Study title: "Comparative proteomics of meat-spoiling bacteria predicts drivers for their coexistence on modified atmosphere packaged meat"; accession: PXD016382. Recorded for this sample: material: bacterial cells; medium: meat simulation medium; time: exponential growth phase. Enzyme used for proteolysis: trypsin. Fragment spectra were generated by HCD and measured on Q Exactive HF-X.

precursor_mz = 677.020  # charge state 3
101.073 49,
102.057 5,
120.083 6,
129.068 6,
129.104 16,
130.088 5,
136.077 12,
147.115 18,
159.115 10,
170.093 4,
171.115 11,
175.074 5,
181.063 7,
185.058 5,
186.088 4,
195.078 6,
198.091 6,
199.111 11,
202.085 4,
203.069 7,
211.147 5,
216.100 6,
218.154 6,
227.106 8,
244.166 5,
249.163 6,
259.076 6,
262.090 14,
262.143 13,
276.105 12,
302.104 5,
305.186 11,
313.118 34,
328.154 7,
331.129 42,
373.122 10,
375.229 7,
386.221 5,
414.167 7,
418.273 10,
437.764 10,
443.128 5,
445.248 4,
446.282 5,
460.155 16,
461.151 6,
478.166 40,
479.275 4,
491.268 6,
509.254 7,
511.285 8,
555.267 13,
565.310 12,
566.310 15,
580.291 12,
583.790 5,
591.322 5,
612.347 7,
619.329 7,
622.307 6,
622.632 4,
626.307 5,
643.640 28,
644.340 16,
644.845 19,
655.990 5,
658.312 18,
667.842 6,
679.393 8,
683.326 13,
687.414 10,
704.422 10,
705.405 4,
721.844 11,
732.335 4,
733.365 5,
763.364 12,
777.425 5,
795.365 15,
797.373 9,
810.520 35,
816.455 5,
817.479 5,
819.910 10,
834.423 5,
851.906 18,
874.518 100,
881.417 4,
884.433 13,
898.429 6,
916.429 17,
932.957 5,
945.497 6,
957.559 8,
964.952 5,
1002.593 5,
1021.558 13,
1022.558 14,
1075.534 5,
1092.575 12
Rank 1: IPLSHGVLGQETNGAGGM(+15.99)FK - almost certain, 99%
Monoisotopic mass: 2028.0099 Da
Intensity explained: 28%
Backbone bonds with an ion: 10 of 19
Residues whose order the peaks leave open: I1-P2, L3-V7, L8-G9, G16-F19
Fragment ions: {"imm(Q)": 101.07, "imm(E)": 102.06, "imm(F)": 120.08, "y1-H2O": 129.10, "y1-NH3": 130.09, "y1": 147.12, "b2": 211.15, "b9++": 437.76, "y5-CH4SO": 491.27, "y5": 555.27, "b11++": 566.31, "y7-CH4SO": 619.33, "y6": 626.31, "y7": 683.33, "b7": 704.42, "y8": 797.37, "y9-CH4SO": 834.42, "b9": 874.52, "y9": 898.43, "b19-H2O++": 932.96, "b10": 1002.59}